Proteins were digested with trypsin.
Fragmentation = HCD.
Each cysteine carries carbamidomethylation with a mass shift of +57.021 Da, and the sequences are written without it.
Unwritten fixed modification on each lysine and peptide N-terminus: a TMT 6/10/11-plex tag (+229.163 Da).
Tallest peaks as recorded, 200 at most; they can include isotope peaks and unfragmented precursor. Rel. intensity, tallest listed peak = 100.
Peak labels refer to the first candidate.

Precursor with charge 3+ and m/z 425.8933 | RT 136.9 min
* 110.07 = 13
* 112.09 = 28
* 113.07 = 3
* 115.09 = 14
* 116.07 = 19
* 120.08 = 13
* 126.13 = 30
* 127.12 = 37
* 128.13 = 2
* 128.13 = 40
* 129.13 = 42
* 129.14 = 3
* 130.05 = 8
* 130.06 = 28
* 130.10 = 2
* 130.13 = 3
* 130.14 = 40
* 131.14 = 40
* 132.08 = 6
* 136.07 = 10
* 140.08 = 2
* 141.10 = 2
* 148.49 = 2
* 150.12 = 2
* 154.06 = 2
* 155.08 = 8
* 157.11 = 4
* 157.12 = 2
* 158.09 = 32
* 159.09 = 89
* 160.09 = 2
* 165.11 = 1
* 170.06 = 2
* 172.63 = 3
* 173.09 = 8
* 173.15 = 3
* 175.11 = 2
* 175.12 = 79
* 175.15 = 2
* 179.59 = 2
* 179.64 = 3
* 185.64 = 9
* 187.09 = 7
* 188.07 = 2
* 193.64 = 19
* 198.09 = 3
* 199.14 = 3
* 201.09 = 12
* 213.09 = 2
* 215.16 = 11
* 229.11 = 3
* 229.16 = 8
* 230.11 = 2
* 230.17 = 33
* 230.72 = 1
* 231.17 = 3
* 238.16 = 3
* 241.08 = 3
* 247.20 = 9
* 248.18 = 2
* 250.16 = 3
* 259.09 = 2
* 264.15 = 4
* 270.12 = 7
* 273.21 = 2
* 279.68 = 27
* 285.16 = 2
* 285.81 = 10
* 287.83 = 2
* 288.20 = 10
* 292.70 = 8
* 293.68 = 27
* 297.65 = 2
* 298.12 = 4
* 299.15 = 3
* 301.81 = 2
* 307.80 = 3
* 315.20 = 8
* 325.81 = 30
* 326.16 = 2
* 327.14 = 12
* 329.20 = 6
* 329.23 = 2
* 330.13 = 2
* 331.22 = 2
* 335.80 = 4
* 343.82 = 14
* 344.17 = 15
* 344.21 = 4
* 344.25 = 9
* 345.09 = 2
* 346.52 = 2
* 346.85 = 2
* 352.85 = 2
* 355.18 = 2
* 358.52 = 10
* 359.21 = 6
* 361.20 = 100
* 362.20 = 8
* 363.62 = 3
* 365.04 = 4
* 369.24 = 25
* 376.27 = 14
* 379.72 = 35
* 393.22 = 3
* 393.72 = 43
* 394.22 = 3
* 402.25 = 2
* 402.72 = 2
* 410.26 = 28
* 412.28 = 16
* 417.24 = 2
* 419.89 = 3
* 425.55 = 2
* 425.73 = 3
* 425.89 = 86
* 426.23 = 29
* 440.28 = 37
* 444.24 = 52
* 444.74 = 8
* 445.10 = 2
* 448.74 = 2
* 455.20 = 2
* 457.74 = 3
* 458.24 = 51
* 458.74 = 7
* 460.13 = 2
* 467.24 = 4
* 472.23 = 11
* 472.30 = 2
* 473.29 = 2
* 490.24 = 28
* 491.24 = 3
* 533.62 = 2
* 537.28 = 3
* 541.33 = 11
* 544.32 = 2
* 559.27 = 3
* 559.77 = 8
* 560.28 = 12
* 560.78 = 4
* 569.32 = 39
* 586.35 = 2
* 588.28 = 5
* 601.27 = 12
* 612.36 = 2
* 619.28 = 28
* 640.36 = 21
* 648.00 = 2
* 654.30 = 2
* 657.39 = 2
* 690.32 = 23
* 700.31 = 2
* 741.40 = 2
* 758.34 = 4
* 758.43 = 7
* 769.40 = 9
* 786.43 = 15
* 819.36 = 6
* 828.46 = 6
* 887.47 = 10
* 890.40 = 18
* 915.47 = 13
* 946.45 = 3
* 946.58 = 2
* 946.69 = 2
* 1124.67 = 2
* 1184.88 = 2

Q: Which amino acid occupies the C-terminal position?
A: Arginine (R)

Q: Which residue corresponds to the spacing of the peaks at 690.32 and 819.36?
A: The gap comes to 129.04. The residue that fits is glutamate (E), residue mass 129.04.

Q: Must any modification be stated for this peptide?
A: None.

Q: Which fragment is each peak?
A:
175.12,y1 +R
361.20,y2 +W
490.24,y3 +E
619.28,y4 +E
690.32,y5 +A
819.36,y6 +E
890.40,y7 +A
193.64,b1++ +R
229.16,b2++ +A
586.35,b3 +E
293.68,b3++
657.39,b4 +A
329.20,b4++
786.43,b5 +E
393.72,b5++
915.47,b6 +E
458.24,b6++
157.11,y1-H2O
158.09,y1-NH3
344.17,y2-NH3
472.23,y3-H2O
601.27,y4-H2O
440.28,b2-NH3
569.32,b3-NH3
285.16,b3-NH3++
640.36,b4-NH3
769.40,b5-NH3
758.43,a5
887.47,a6
419.89,p-H2O+++
425.89,p+++
173.09,AE-CO internal
201.09,AE internal
241.08,EE-H2O internal
259.09,EE internal
330.13,EAE internal
112.09,Imm-R-NH3
159.09,Imm-W
230.17,tag ion
126.13,reporter ion
127.12,reporter ion
128.13,reporter ion
128.13,reporter ion
129.13,reporter ion
129.14,reporter ion
130.13,reporter ion
130.14,reporter ion
131.14,reporter ion
160.09,Imm-W M+1
231.17,tag ion M+1
362.20,y2 M+1
394.22,b5++ M+1
426.23,p+++ M+1
458.74,b6++ M+1
491.24,y3 M+1

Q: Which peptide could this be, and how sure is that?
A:
1. RAEAEEWR	99%

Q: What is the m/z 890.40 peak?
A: m/z 890.40 is assigned as y7, that is, the last 7 residues (AEAEEWR), charge 1+.